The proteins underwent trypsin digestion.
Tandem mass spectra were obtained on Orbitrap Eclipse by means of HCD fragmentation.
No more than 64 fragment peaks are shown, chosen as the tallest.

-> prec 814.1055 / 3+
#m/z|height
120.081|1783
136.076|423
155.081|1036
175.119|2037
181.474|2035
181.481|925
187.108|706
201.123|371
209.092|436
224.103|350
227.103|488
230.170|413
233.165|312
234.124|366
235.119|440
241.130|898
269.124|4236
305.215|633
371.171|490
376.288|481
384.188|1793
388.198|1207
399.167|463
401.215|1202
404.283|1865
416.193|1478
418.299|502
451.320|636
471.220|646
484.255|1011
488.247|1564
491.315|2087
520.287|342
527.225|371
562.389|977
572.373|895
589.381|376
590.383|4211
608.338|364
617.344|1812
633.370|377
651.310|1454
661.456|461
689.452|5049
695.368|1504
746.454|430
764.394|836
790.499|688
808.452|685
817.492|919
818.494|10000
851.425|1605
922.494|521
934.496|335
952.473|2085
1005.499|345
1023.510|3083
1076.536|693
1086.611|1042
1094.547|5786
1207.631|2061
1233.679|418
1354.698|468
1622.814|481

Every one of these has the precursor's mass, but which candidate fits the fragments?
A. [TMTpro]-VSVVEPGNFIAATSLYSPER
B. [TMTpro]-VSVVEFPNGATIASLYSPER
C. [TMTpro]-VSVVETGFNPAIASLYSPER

A, which is [TMTpro]-VSVVEPGNFIAATSLYSPER.

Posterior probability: 99%
Assigned peaks: 175.119 (y(1)) | 401.215 (y(3)) | 488.247 (y(4)) | 651.310 (y(5)) | 764.394 (y(6)) | 851.425 (y(7)) | 952.473 (y(8)) | 1023.510 (y(9)) | 1094.547 (y(10)) | 1207.631 (y(11)) | 1354.698 (y(12)) | 1622.814 (y(15)) | 404.283 (b(1)) | 491.315 (b(2)) | 590.383 (b(3)) | 689.452 (b(4)) | 818.494 (b(5)) | 1086.611 (b(8)) | 1233.679 (b(9)) | 384.188 (y(3)-NH3) | 471.220 (y(4)-NH3) | 1005.499 (y(9)-H2O) | 1076.536 (y(10)-H2O) | 572.373 (b(3)-H2O) | 376.288 (a(1)) | 562.389 (a(3)) | 661.456 (a(4)) | 790.499 (a(5)) | 155.081 (int(PG)) | 187.108 (int(SV)) | 201.123 (int(SL)) | 209.092 (int(EP-H2O)) | 227.103 (int(EP)) | 269.124 (int(PGN)) | 416.193 (int(PGNF)) | 120.081 (immonium F) | 136.076 (immonium Y) | 305.215 (cleaved tag)